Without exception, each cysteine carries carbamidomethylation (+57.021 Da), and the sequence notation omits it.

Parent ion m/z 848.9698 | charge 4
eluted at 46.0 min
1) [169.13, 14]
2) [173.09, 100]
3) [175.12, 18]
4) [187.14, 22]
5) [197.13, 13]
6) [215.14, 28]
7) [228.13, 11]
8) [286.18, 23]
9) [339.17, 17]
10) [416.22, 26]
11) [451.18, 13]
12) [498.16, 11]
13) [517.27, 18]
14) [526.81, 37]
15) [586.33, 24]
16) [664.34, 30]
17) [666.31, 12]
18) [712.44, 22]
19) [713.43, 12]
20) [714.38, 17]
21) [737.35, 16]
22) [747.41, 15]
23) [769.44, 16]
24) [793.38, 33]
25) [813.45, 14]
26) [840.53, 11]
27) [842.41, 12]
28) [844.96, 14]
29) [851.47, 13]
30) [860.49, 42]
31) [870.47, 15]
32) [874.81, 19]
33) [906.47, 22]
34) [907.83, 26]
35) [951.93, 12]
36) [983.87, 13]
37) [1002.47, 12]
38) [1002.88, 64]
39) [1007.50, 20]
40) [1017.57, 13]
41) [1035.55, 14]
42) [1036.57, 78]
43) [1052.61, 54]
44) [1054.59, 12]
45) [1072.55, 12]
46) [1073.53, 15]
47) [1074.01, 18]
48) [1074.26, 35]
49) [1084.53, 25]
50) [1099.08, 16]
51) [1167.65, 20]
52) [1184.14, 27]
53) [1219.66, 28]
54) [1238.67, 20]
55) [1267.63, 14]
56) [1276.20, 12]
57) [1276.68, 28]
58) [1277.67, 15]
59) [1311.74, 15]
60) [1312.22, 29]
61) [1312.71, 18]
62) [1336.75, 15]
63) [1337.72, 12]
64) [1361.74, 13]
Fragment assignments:
* 169.13 = internal PV-CO
* 173.09 = b_2+
* 175.12 = y_1+
* 187.14 = internal LT-CO
* 197.13 = internal PV
* 215.14 = internal LT
* 286.18 = b_3+
* 526.81 = y_9++
* 712.44 = y_6+
* 813.45 = y_23+++
* 840.53 = y_7+
* 870.47 = y_16++
* 874.81 = y_25+++
* 907.83 = y_26+++
* 983.87 = y_28+++
* 1002.88 = y_29+++
* 1036.57 = y_30+++
* 1052.61 = y_9+
* 1074.26 = y_31+++
* 1099.08 = y_20++
* 1167.65 = y_10+
* 1184.14 = y_22++
* 1219.66 = b_25++
* 1238.67 = y_11+
* 1276.20 = y_24++
Peptide candidates: {"TALTGDIVALAGLKDTITGETLADPDKPVVLER": 0.99}
PTMs: none
Molecular formula: C149H254N38O51
Precursor error: +1.5 ppm
Explained intensity: 52%
Backbone bonds with an ion: 18 of 32
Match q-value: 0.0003
Order not fixed by the main ion series: T1-A2, D6-I7, G12-L13, K14-I17, T18-L22, P28-E32

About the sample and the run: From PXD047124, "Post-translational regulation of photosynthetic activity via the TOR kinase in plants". The sample analysed here came from Nicotiana benthamiana. Conditions of this sample: material: leaf; treatment: vehicle (DMSO). Digestion of the proteins employed trypsin. Instrument: Q Exactive; fragmentation: HCD.